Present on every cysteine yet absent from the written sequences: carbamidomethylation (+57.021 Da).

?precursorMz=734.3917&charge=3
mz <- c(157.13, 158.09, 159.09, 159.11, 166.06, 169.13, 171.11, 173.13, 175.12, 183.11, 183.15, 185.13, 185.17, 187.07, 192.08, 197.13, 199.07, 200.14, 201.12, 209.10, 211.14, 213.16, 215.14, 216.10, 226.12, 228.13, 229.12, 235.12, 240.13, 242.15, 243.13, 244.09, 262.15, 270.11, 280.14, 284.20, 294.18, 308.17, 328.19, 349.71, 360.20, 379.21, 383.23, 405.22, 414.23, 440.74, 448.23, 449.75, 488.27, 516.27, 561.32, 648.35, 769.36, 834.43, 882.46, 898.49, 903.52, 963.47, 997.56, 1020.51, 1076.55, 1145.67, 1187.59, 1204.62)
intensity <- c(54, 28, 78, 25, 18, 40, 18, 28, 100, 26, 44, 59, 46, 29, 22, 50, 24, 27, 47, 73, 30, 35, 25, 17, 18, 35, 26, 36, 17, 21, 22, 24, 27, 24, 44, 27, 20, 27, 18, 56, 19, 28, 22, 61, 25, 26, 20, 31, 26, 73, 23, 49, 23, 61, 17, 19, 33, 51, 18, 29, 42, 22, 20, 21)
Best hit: AHAVHPITAVQLEWSLWSR - 0.98
Chemical formula: C102H153N29O26 | Theoretical neutral mass: 2200.1542 Da | Precursor error: -0.4 ppm | Precursor neutral mass: 2200.153 Da | Order not fixed by the main ion series: A1-H2, P6-T8
Matched peaks: 175.12: y1, 262.15: y2, 448.23: y3, 561.32: y4, 648.35: y5, 834.43: y6, 963.47: y7, 1076.55: y8, 1204.62: y9, 209.10: b2, 280.14: b3, 379.21: b4, 516.27: b5, 414.23: b8^2+, 898.49: b9, 449.75: b9^2+, 997.56: b10, 158.09: y1-NH3, 1187.59: y9-NH3, 405.22: b8-H2O^2+, 440.74: b9-H2O^2+, 488.27: a5, 171.11: int. AV, 173.13: int. SL-CO, 183.11: int. SL-H2O, 183.15: int. PI-CO, 197.13: int. IT-H2O, 200.14: int. VQ-CO, 201.12: int. SL, 211.14: int. PI, 215.14: int. IT, 228.13: int. VQ, 235.12: int. HP, 242.15: int. QL, 243.13: int. LE, 383.23: int. PITA, 159.09: W immonium

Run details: Peptides were generated by digestion with trypsin. Fragmentation mode: HCD.